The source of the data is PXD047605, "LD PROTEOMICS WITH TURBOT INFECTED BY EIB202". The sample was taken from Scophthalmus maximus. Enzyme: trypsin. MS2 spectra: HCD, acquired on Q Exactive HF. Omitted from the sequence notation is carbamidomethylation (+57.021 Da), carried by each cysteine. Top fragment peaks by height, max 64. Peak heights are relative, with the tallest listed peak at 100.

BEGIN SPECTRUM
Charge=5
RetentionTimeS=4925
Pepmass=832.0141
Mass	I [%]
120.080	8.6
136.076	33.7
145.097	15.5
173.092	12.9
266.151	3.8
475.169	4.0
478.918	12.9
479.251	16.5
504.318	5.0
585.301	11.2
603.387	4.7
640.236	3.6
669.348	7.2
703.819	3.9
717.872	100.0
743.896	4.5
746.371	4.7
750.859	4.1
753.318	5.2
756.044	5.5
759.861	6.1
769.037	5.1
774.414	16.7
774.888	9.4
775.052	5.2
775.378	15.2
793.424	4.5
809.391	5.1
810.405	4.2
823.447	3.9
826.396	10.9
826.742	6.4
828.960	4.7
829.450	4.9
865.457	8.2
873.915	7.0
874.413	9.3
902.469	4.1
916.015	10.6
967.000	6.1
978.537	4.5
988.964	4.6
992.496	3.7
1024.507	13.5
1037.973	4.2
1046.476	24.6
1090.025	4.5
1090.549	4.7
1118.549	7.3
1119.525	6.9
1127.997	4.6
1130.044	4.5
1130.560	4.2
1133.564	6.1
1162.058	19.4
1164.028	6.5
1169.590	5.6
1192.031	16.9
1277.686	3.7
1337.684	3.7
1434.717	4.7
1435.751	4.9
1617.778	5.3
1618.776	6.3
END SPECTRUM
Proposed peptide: [Gln->pyro-Glu]-QHEDFIWLHDTLVETEDYAGLIIPPAPPKPDFESPR
ID confidence: 90%
Also possible: none found
Modified residues: cyclisation to pyroglutamate on the N-terminus; Molecular formula: C193H279N45O58; Intensity explained: 59%; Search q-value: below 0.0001; Observed mass: 4155.034 Da; Order not shown by the fragments: Q1-F5, W7-L12, T15-E16, P25-A26, P27-R36
Assignments: imm. F (120.080); imm. Y (136.076); internal PPA (266.151); internal ETED (475.169); y13(3+) (478.918); y8-18(2+) (479.251); y10(2+) (585.301); b5 (640.236); y12(2+) (669.348); y13(2+) (717.872); b12-18(2+) (750.859); b6 (753.318); b12(2+) (759.861); y14(2+) (774.414); b13(2+) (809.391); b14(2+) (873.915); b14(2+)+i (874.413); y17(2+) (916.015); b16(2+) (988.964); b17-17(2+) (1037.973); b17(2+) (1046.476); b18(2+) (1127.997); y10 (1169.590); b20(2+) (1192.031); y12 (1337.684); y13 (1434.717); b13 (1617.778); b13+i (1618.776)